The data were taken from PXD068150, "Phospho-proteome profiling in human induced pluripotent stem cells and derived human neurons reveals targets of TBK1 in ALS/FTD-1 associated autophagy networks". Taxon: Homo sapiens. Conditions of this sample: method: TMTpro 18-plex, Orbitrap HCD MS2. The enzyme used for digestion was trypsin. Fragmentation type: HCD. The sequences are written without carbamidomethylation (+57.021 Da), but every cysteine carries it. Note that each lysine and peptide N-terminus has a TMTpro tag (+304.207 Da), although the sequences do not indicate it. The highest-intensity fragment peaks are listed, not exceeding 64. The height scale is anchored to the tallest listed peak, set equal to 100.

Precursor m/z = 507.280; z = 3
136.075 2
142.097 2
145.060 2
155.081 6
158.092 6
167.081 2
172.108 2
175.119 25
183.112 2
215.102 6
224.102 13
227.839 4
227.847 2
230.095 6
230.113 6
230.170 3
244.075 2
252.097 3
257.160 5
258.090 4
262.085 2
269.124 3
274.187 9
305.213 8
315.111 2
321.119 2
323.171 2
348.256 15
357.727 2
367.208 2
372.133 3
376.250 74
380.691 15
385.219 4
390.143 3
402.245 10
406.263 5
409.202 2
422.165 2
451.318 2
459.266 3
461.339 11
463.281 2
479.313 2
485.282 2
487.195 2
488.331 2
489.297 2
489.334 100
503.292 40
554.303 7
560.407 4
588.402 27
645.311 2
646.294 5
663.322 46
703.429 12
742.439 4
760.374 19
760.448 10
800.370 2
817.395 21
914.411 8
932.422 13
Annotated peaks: 155.081 int. GP, 158.092 y1-NH3+, 175.119 y1+, 215.102 int. VD, 230.095 int. PC-CO, 230.113 int. TQ, 244.075 int. CT-H2O, 257.160 y2-NH3+, 258.090 int. PC, 262.085 int. CT, 274.187 y2+, 305.213 tag ion, 315.111 int. GPC, 348.256 a1+, 372.133 int. CTQ-H2O, 376.250 b1+, 380.691 y6++, 385.219 y3-NH3+, 390.143 int. CTQ, 402.245 y3+, 409.202 y7++, 461.339 a2+, 485.282 y4-H2O+, 487.195 int. PCTQ, 489.334 b2+, 503.292 y4+, 560.407 a3+, 588.402 b3+, 645.311 y5-H2O+, 646.294 y5-NH3+, 663.322 y5+, 703.429 b4+, 742.439 b5-H2O+, 760.374 y6+, 760.448 b5+, 800.370 y7-NH3+, 817.395 y7+, 914.411 y8-H2O+, 932.422 y8+
Interpretation: ALVDGPCTQVR - 99%
Molecular formula: C58[13C]7H111N17[15N]2O20S; Matched intensity: 88%; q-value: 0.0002; Stretches of unproven order: none